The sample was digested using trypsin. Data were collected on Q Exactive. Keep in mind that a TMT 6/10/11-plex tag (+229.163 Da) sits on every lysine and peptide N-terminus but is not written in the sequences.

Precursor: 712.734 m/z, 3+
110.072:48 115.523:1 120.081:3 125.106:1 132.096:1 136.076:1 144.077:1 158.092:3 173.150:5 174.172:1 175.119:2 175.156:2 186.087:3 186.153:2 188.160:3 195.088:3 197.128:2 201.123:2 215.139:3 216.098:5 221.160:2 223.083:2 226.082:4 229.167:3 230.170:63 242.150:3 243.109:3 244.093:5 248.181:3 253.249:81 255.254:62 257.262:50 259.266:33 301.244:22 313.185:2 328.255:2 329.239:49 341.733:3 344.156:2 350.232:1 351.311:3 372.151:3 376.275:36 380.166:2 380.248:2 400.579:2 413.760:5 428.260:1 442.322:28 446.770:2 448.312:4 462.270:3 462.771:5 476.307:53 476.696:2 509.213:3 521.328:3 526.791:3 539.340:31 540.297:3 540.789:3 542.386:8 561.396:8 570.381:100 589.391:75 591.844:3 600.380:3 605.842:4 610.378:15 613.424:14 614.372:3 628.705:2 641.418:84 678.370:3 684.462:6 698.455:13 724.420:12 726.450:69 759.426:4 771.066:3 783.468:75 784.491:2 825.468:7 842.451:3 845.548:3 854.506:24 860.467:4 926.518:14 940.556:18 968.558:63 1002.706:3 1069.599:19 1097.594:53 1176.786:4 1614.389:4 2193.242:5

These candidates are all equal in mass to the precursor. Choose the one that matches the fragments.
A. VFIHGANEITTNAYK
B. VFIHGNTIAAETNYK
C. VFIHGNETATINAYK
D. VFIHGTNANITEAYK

Answer A: VFIHGANEITTNAYK. Matched b and y fragment ions: 15 for A, 8 for B, 9 for C and 9 for D.

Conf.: secure
Peak labels: 110.072 is imm(H), 120.081 is imm(F), 136.076 is imm(Y), 158.092 is int AN-CO, 186.087 is int AN, 195.088 is int HG, 197.128 is int IT-H2O, 215.139 is int IT, 216.098 is int TN, 226.082 is int NE-H2O, 230.170 is cleaved tag, 243.109 is int GAN, 244.093 is int NE, 301.244 is a(1), 329.239 is b(1), 372.151 is int GANE, 376.275 is y(1), 380.166 is int HGAN, 448.312 is a(2), 476.307 is b(2), 521.328 is y(2)-H2O, 539.340 is y(2), 540.297 is b(8)-H2O++, 540.789 is b(8)-NH3++, 561.396 is a(3), 589.391 is b(3), 605.842 is b(9)++, 610.378 is y(3), 698.455 is a(4), 724.420 is y(4), 726.450 is b(4), 783.468 is b(5), 825.468 is y(5), 854.506 is b(6), 926.518 is y(6), 940.556 is a(7), 968.558 is b(7), 1069.599 is a(8), 1097.594 is b(8)